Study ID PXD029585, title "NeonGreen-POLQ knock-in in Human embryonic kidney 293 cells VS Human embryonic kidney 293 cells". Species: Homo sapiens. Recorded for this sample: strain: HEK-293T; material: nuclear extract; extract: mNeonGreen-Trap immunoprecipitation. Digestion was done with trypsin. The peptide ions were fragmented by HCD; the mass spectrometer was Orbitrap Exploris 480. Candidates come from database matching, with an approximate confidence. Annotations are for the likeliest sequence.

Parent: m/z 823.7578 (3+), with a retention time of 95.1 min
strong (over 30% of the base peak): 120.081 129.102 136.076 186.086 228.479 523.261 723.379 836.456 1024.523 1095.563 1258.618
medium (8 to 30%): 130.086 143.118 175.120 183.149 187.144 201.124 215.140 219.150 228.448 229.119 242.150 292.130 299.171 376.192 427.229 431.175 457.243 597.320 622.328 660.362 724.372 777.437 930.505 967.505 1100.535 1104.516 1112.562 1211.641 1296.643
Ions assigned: {"Imm-Y": 136.076, "y9": 1024.523, "y6": 723.379, "Imm-F": 120.081, "y11": 1258.618, "b2": 186.086, "y10": 1095.563, "y7": 836.456, "y4": 523.261, "y1": 175.120, "y20+++": 724.372, "internal IT-CO": 187.144, "y5": 622.328, "internal SL": 201.124, "b3": 299.171, "internal IT": 215.140, "b12": 1211.641, "b11": 1112.562, "internal QI": 242.150, "b4": 427.229, "y3": 376.192, "y8": 967.505, "internal YAG": 292.130}
Candidate: GQIQSLQQSAAVYAGMITVFSNR
Confidence: 0.99
Runners-up: none close
Mods: none; Monoisotopic mass: 2468.2482 Da; Matched intensity: 68%; Bonds covered: 14 of 22; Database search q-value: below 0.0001; Source protein: DNA polymerase theta (POLQ, O75417); Residues: 746-768; Observed mass: 2468.252 Da; Order not shown by the fragments: G1-Q2, S5-A11, S21-N22